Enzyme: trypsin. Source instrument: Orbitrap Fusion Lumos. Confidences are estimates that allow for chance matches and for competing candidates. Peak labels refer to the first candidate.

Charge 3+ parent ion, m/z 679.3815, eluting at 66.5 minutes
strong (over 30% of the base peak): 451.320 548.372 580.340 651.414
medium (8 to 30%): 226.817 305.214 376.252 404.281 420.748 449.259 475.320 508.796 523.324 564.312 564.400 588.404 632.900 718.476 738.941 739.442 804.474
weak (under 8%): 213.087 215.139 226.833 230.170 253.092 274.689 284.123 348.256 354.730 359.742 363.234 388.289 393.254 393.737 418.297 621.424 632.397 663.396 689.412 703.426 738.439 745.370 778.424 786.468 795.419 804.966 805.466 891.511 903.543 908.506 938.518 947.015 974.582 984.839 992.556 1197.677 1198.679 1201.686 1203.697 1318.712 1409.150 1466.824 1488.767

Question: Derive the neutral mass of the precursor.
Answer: 2035.123 Da, calculated as (m/z − 1.00728) × 3.

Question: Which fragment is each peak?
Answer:
| m/z | ion |
|---|---|
| 451.320 | y1 |
| 548.372 | y2 |
| 274.689 | y2²⁺ |
| 663.396 | y3 |
| 778.424 | y4 |
| 891.511 | y5 |
| 992.556 | y6 |
| 404.281 | b1 |
| 475.320 | b2 |
| 588.404 | b3 |
| 363.234 | b4²⁺ |
| 420.748 | b5²⁺ |
| 449.259 | b6²⁺ |
| 1488.767 | b11 |
| 564.312 | b8-H2O²⁺ |
| 305.214 | whole tag |

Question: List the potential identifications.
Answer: (+304.21)-VAIHDGFTLDDPK(+304.21)
ID confidence: almost certain, 99%
Competing matches: n/a

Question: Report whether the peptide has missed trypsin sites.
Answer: There are none.

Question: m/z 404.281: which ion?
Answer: You are looking at b1 at m/z 404.281, which corresponds to the first residue (V), charge 1+.

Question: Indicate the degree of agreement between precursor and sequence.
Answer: Taking 679.3818 as the calculated m/z, the error equals -0.4 ppm.

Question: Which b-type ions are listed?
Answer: b1, b2, b3, b4, b5, b6 and b11.